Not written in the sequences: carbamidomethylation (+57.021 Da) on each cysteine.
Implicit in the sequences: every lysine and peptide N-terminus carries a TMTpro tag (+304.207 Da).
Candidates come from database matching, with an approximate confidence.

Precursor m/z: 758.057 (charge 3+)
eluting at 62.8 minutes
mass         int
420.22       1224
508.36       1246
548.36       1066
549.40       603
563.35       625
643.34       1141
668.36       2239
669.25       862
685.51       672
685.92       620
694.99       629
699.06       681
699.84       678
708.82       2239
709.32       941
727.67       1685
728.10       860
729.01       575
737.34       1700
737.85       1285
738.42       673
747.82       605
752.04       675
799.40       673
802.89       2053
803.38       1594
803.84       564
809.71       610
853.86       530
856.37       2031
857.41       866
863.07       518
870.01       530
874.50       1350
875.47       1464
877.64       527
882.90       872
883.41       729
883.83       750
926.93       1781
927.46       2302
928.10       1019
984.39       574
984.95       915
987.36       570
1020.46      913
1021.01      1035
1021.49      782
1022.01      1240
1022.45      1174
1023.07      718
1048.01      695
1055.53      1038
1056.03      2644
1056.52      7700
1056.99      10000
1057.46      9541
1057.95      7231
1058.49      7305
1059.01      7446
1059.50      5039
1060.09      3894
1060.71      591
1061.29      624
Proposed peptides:
  DLKCCMGMCGK (prob. 90%)
PTMs: only the fixed ones | Intensity explained: 18% | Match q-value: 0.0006 | Neutral mass: 2271.149 Da | Order not shown by the fragments: L2-C4, G10-K11
Explained peaks: y(10)^2 at 927.46 | y(3) at 668.36 | b(6)^2 at 708.82 | b(8)^2 at 802.89 | y(5) at 856.37 | b(7)^2 at 737.34 | y(2) at 508.36 | b(1) at 420.22 | b(5)^2 at 643.34 | b(9)^2 at 882.90 | y(5) M+1 at 857.41 | y(3) M+1 at 669.25 | y(4) at 799.40 | b(4)^2 at 563.35 | y(6) at 987.36

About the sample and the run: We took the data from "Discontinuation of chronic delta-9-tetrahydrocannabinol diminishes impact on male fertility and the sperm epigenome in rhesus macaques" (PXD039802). Material from Macaca mulatta was analysed. Sample details: run type: fraction series; material: seminal fluid; mixed conditions: pre-THC, moderate THC, heavy THC and post-discontinuation samples plus pooled reference. For digestion, trypsin was used. Acquisition was done on Orbitrap Fusion. Fragments were measured at unit resolution, so match them within 0.5 m/z.